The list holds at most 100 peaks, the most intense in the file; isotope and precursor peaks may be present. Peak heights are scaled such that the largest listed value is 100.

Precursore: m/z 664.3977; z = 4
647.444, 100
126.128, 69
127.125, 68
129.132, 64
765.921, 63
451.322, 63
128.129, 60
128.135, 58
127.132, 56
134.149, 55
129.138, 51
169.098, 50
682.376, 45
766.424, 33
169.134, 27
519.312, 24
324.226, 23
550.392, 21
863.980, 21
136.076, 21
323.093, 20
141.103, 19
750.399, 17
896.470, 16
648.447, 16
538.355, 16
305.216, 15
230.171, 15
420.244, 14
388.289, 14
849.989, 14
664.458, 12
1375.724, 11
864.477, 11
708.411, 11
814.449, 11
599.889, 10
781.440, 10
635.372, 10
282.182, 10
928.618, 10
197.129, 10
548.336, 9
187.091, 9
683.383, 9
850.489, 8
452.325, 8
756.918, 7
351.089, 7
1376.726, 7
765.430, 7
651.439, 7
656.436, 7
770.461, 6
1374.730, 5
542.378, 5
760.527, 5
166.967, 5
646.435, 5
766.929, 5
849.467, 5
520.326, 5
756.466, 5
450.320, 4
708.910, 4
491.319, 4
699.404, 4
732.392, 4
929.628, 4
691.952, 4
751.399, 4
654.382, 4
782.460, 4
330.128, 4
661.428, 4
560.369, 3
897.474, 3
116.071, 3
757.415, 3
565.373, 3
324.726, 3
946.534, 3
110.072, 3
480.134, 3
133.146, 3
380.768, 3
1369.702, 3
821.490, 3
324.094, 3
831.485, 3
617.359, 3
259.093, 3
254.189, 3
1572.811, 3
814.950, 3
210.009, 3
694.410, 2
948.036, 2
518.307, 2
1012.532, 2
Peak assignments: y_1 451.32, y_2 550.39, y_3 647.44, y_3^2 324.23, y_4 760.53, y_4^2 380.77, y_6 928.62, b_1 420.24, b_2 519.31, b_3 682.38, b_4 781.44, b_5 896.47, b_7^2 708.41, b_8^2 765.92, b_9^2 814.45, b_10^2 863.98, b_12^2 948.04, b_7-H2O^2 699.40, b_8-H2O^2 756.92, a_2 491.32, a_3 654.38, PA-CO internal 141.10, PA internal 169.10, PV-CO internal 169.13, PV internal 197.13, PAL internal 282.18, K(tmtpro)D internal 548.34, DSK(tmtpro)-H2O internal 617.36, DSK(tmtpro) internal 635.37, DSK(tmtpro)D internal 750.40, imm Y 136.08, tag ion 305.22, tag reporter 126.13, tag reporter 127.13, tag reporter 127.13, tag reporter 128.13, tag reporter 128.14, tag reporter 129.13, tag reporter 129.14, tag reporter 133.15, tag reporter 134.15, y_3^2 13C 324.73, y_1 13C 452.33, y_3 13C 648.45, b_3 13C 683.38, b_7^2 13C 708.91, DSK(tmtpro)D internal 13C 751.40, b_8-H2O^2 13C 757.42, b_8^2 13C 766.42, b_8^2 13C2 766.93, b_9^2 13C 814.95, b_10^2 13C 864.48, b_5 13C 897.47, y_6 13C 929.63
Best hit: (tmtpro)-DVYVDSK(tmtpro)DPVPALPVK(tmtpro) (almost certain, 99%)
Mods: a TMTpro tag on the N-terminus, a TMTpro tag on K7 and a TMTpro tag on K16
Elemental formula: C104[13C]21H203N21[15N]6O34
Calculated mass: 2653.5512 Da
Error: +3.9 ppm
Share of listed intensity explained: 82%
Cleavages seen: 13 of 15
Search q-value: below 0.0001
Protein match: NADH dehydrogenase [ubiquinone] 1 alpha subcomplex assembly factor 4 (Ndufaf4, Q9D1H6)
Position in protein: 67-82
Order not fixed by the main ion series: S6-K7, P11-A12

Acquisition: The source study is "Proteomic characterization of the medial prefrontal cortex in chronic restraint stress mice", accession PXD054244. The sample was prepared from Mus musculus. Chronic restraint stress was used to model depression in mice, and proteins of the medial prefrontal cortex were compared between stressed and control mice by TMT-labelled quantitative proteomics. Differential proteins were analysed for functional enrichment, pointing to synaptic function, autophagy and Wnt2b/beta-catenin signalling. Conditions of this sample: material: medial prefrontal cortex. The digesting enzyme was trypsin. Tandem mass spectra were obtained on Orbitrap Fusion Lumos.